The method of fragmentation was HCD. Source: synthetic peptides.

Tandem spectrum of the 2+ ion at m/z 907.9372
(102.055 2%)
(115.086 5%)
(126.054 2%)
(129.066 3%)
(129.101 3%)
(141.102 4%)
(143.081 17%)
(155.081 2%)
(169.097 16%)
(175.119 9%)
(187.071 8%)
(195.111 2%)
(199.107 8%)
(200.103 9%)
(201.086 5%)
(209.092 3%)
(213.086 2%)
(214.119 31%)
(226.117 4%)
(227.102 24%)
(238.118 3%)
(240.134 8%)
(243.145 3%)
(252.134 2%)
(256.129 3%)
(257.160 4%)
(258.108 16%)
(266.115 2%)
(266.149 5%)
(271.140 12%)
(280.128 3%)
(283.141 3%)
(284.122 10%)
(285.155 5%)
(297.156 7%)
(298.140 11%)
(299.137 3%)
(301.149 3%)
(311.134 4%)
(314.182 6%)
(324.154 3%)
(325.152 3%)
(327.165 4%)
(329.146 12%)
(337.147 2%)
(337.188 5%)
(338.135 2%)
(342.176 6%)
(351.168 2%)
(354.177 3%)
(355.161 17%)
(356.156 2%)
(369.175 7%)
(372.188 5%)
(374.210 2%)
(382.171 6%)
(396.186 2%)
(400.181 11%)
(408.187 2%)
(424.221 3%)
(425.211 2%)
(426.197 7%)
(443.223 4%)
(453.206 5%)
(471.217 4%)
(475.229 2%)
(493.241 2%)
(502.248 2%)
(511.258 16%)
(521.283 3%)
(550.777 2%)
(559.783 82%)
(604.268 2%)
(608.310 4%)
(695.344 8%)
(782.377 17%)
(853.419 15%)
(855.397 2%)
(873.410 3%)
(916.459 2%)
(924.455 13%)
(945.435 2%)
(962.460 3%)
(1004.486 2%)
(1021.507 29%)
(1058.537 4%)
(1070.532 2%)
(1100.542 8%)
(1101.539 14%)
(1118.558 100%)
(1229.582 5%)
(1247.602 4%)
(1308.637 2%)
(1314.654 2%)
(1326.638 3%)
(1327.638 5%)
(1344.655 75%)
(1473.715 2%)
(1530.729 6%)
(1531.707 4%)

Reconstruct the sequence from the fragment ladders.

The neutral mass calculated from the precursor m/z 907.9372 and charge 2+ is 1813.860 Da.

Start at 19.018 (water plus a proton) and follow the y series from the C-terminus:
y1 175.119: +156.101 = R
y3 374.210: +199.091 = a gap consistent with A + Q
y4 521.283: +147.073 = F
y5 608.310: +87.027 = S
y6 695.344: +87.034 = S
y7 782.377: +87.033 = S
y8 853.419: +71.042 = A
y9 924.455: +71.036 = A
y10 1021.507: +97.052 = P
y11 1118.558: +97.051 = P
y12 1247.602: +129.044 = E
y13 1344.655: +97.053 = P
y14 1473.715: +129.060 = E
y15 1530.729: +57.014 = G
From the last y ion up to MH+: 284.14 = a gap consistent with F + H

The b series goes from the N-terminus, and its starting value is a proton (1.007):
b2 143.081: +142.074 = maybe A + A
b3 214.119: +71.038 = A
b4 285.155: +71.036 = A
b5 342.176: +57.021 = G
b6 471.217: +129.041 = E
b? 962.460: +491.243 = a stretch of undetermined residues

Result: [142.074 Da]AAGEPEPPAASSSF[199.091 Da]R, incomplete where a mass is shown.

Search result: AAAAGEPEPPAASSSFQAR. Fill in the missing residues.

142.074: AA, 142.074 by calculation
199.091: QA, 199.096 by calculation
Total: 1813.859 Da calculated, 1813.860 Da from the precursor.

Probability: 0.99
Peak labels: 175.119 y1+ | 374.210 y3+ | 521.283 y4+ | 608.310 y5+ | 695.344 y6+ | 782.377 y7+ | 853.419 y8+ | 924.455 y9+ | 1021.507 y10+ | 511.258 y10++ | 1118.558 y11+ | 559.783 y11++ | 1247.602 y12+ | 1344.655 y13+ | 1473.715 y14+ | 1530.729 y15+ | 143.081 b2+ | 214.119 b3+ | 285.155 b4+ | 342.176 b5+ | 471.217 b6+ | 962.460 b11+ | 1004.486 y10-NH3+ | 502.248 y10-H2O++ | 1100.542 y11-H2O+ | 1101.539 y11-NH3+ | 550.777 y11-H2O++ | 1229.582 y12-H2O+ | 1326.638 y13-H2O+ | 1327.638 y13-NH3+ | 453.206 b6-H2O+ | 873.410 b10-H2O+ | 115.086 a2+ | 257.160 a4+ | 314.182 a5+ | 443.223 a6+ | 129.066 internal AG | 141.102 internal PA-CO | 169.097 internal PA | 187.071 internal GE | 195.111 internal PP | 199.107 internal EP-CO | 200.103 internal QA | 209.092 internal EP-H2O | 227.102 internal EP | 240.134 internal PAA | 258.108 internal AGE | 266.115 internal GEP-H2O | 266.149 internal PPA | 271.140 internal AAAG | 284.122 internal GEP | 324.154 internal PEP | 327.165 internal PAAS | 329.146 internal AAGE | 337.188 internal PPAA | 355.161 internal AGEP | 424.221 internal PPAAS | 102.055 Imm-E